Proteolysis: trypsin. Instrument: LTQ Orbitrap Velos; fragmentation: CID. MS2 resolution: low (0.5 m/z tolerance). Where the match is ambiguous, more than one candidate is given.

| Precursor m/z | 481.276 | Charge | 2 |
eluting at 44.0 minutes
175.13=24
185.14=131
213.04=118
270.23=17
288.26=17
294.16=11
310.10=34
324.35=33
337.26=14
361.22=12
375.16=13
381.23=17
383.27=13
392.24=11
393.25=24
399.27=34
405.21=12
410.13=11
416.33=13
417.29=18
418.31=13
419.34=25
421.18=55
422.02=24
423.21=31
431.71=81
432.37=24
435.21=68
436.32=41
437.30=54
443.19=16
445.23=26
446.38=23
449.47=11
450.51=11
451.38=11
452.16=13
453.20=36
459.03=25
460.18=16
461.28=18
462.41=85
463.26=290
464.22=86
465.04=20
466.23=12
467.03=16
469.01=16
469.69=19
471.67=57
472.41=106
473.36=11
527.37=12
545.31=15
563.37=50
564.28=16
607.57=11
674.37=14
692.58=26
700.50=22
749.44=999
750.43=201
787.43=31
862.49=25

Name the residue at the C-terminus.
Arginine (R).

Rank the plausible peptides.
VIGEQFIR
Certainty: 0.99
Close rivals: none found

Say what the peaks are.
| m/z | ion |
|---|---|
| 175.13 | y1 |
| 435.21 | y3 |
| 563.37 | y4 |
| 749.44 | y6 |
| 862.49 | y7 |
| 431.71 | y7²⁺ |
| 213.04 | b2 |
| 399.27 | b4 |
| 787.43 | b7 |
| 185.14 | a2 |
| 472.41 | prec-H2O²⁺ |
| 564.28 | y4 M+1 |
| 750.43 | y6 M+1 |